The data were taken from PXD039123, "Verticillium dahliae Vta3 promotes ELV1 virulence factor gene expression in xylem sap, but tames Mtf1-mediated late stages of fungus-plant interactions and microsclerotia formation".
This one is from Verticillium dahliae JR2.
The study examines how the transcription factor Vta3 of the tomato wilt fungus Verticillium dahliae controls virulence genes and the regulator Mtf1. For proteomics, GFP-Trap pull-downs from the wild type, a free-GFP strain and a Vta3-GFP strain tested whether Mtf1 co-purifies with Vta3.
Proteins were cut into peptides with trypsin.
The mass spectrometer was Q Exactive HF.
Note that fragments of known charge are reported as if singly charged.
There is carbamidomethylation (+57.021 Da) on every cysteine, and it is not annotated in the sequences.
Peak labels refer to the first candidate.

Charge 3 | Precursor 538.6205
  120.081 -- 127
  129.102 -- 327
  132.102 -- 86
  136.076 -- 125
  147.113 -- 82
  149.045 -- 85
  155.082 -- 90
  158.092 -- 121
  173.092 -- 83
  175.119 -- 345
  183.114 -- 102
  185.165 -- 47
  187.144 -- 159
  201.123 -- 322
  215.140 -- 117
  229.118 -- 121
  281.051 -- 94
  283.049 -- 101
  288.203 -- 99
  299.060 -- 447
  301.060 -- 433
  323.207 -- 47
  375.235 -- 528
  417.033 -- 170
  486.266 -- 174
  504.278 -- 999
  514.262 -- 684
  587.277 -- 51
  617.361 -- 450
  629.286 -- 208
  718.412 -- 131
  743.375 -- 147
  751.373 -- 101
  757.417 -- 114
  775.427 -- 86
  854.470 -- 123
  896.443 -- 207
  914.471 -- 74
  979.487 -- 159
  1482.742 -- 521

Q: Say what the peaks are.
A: 155.082 [int(PG)], 158.092 [y1-NH3], 175.119 [y1], 187.144 [int(TL-CO)], 201.123 [a2], 215.140 [int(TL)], 229.118 [b2], 288.203 [y2], 375.235 [y3], 486.266 [y4-H2O], 504.278 [y4], 514.262 [int(DLRE)], 617.361 [y5], 718.412 [y6], 757.417 [y7-H2O], 775.427 [y7], 854.470 [y8-H2O], 896.443 [b8], 979.487 [b9-H2O], 1482.742 [y13-H2O]

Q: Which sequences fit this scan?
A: LDLREDPGTLESLR
Certainty: 99%
Could also be: none close

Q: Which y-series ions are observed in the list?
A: y1, y2, y3, y4, y5, y6 and y7.